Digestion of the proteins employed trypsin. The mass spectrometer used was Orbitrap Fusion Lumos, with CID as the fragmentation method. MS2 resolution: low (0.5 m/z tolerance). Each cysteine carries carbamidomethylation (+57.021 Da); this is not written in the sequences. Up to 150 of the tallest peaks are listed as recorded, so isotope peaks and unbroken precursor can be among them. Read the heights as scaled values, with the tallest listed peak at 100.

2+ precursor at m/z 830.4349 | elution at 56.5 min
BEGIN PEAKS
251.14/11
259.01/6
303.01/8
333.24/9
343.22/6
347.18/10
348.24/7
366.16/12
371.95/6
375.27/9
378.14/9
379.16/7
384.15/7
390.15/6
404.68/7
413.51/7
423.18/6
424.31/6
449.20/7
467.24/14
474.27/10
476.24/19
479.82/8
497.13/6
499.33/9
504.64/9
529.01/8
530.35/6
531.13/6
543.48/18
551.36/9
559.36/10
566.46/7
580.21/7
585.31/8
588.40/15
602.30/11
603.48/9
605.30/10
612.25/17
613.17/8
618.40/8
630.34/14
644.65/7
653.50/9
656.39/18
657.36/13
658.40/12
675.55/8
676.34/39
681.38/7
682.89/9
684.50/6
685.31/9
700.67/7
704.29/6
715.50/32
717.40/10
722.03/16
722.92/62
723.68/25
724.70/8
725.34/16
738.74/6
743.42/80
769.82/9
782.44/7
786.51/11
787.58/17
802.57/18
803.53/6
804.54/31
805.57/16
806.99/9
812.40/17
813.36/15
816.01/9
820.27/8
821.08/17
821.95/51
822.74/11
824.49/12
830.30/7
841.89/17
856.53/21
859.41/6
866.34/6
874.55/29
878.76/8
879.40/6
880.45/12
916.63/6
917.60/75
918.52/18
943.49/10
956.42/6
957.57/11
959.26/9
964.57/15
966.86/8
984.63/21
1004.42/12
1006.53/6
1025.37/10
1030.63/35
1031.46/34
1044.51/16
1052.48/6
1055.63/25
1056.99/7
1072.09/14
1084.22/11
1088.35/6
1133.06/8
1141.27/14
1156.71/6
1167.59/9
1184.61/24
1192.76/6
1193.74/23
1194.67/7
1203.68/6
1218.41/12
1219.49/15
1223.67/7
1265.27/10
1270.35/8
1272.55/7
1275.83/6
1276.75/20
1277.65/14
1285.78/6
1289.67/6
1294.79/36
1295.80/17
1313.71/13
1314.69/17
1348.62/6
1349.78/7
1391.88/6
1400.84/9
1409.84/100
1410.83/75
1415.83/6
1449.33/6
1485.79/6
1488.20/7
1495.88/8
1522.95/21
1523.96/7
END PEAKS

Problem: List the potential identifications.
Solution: HLDTYLLQAEESLK, probability 0.99

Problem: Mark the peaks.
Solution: 251.14 b2+, 347.18 y3+, 366.16 b3+, 449.20 b4-H2O+, 467.24 b4+, 476.24 y4+, 588.40 y5-NH3+ or y10-H2O++, 602.30 a5+, 605.30 y5+, 630.34 b5+, 676.34 y6+, 715.50 a6+, 743.42 b6+, 786.51 y7-H2O+, 804.54 y7+, 805.57 y7+ isotope, 856.53 b7+, 917.60 y8+, 918.52 y8+ isotope, 984.63 b8+, 1030.63 y9+, 1055.63 b9+, 1156.71 a10+, 1184.61 b10+, 1193.74 y10+, 1194.67 y10+ isotope, 1276.75 y11-H2O+, 1277.65 y11-H2O+ isotope, 1294.79 y11+, 1295.80 y11+ isotope, 1313.71 b11+, 1391.88 y12-H2O+, 1400.84 b12+, 1409.84 y12+, 1410.83 y12+ isotope, 1485.79 a13+, 1495.88 b13-H2O+, 1522.95 y13+, 1523.96 y13+ isotope

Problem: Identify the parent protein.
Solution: (4Fe-4S) protein (H641_03857, U1GG77), residues 89 to 102 (other genes whose proteins hold it: 1).

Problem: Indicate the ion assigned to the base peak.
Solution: The peak at m/z 1409.84 is the ion y12+, which here means the last 12 residues (DTYLLQAEESLK), charge 1+.

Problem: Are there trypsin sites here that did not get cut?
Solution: No missed cleavages.